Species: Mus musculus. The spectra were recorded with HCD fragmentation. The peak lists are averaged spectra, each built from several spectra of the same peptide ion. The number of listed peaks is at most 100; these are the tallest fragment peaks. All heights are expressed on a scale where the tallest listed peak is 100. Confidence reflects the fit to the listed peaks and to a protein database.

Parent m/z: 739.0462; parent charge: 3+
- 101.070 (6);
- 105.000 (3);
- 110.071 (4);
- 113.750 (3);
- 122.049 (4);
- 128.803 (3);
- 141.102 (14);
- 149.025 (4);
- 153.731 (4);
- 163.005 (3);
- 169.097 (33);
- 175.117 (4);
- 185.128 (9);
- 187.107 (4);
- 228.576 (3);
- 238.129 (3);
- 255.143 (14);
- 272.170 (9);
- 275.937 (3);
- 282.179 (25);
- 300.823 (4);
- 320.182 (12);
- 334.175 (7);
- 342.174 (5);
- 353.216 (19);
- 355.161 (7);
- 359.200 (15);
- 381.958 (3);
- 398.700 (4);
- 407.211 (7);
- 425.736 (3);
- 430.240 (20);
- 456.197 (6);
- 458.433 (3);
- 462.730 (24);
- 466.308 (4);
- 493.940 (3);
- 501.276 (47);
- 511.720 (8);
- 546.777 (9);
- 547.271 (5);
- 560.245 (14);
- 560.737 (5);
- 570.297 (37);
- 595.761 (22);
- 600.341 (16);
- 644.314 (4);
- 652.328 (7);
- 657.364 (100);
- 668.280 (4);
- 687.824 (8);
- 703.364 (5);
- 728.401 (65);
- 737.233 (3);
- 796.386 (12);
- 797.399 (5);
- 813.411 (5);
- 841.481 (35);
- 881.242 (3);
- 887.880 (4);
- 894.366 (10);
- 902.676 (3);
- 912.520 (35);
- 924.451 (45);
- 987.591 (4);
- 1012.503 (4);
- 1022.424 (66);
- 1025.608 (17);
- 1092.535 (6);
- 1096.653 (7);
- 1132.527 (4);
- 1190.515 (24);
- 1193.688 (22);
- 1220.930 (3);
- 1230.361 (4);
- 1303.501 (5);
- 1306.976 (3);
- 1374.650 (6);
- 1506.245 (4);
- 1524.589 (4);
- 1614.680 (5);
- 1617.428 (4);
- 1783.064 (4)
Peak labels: 175.12 -> y1 +R | 272.17 -> y2 +P | 359.20 -> y3 +S | 430.24 -> y4 +A | 600.34 -> y6 +VA | 657.36 -> y7 +G | 728.40 -> y8 +A | 841.48 -> y9 +L | 912.52 -> y10 +A | 1025.61 -> y11 +L | 1096.65 -> y12 +A | 1193.69 -> y13 +P | 501.28 -> b4 | 668.28 -> b5 +S[+79.9663] | 894.37 -> b7 +PE | 1022.42 -> b8 +Q | 1190.52 -> b10 +PA | 1374.65 -> b12 +LA | 255.14 -> y2-NH3 | 342.17 -> y3-NH3 | 320.18 -> y7-H2O++ | 570.30 -> b5-H3PO4 | 796.39 -> b7-H3PO4 | 924.45 -> b8-H3PO4 | 1092.54 -> b10-H3PO4 | 141.10 -> int(PA-CO) | 169.10 -> int(PA) | 185.13 -> int(AL) | 282.18 -> int(PAL) | 353.22 -> int(PALA) | 355.16 -> int(PEQ) | 101.07 -> immonium Q | 797.40 -> b7-H3PO4 isotope
Proposed peptide: [+144.1021]-DAGLS[+79.9663]PEQPALALAGVAASPR (prob. 0.99)
Modified residues: an iTRAQ 4-plex tag on the N-terminus and phosphorylation on S5
Calculated monoisotopic mass: 2214.1167 Da
Matched intensity: 74%
Bond coverage: 15 of 20
From protein: Nuclear factor of activated T-cells, cytoplasmic 2 (Nfatc2, Q60591)
Position in protein: 132-152
Taxon: Mus musculus